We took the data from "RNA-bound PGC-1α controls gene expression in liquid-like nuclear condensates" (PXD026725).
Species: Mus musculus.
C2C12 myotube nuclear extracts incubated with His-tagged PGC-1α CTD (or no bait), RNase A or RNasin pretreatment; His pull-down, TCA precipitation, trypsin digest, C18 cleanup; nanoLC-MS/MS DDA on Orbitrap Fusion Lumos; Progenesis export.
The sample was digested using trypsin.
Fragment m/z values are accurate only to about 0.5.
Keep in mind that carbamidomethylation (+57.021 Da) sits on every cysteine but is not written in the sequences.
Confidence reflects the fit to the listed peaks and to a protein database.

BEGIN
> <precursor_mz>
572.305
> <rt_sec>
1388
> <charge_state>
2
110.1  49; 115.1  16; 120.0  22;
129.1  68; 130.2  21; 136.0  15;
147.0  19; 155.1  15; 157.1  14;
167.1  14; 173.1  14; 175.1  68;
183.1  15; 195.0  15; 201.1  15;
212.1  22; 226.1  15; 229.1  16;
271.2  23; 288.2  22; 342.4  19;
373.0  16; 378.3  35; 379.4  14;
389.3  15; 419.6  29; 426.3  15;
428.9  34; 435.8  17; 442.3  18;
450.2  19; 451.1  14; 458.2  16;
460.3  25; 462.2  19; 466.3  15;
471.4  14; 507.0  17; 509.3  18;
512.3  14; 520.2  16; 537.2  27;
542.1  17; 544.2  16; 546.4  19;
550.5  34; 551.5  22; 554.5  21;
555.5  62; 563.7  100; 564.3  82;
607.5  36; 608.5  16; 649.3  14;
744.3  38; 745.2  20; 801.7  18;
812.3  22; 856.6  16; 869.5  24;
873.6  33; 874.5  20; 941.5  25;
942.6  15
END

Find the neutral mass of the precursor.
1142.595 Da, found by subtracting 1.00728 from the m/z and multiplying the difference by 2.

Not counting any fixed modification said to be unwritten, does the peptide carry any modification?
No, none.

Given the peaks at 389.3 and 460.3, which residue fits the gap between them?
The peaks are 71.0 apart, matching alanine (A) with residue mass 71.0.

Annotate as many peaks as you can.
immonium H at 110.1, immonium F at 120.0, y1-H2O at 157.1, y1 at 175.1, b2 at 271.2, y2 at 288.2, y6++ at 373.0, b6++ at 378.3, y3 at 389.3, b7++ at 428.9, y4-H2O at 442.3, y4 at 460.3, b4-NH3 at 520.2, b4 at 537.2, parent-H2O++ at 563.7, y5 at 607.5, y5 isotope at 608.5, y6 at 744.3, y6 isotope at 745.2, y7 at 873.6, y7 isotope at 874.5

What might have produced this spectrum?
NREHFATIR
Conf.: firm

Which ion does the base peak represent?
You are looking at parent-H2O++ at m/z 563.7, which corresponds to the whole peptide after loss of water.

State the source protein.
Serine/threonine-protein kinase TAO1 (Taok1, Q5F2E8), residues 434 to 442.

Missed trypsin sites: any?
1 (after R2).

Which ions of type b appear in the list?
b2, b4, b6 and b7.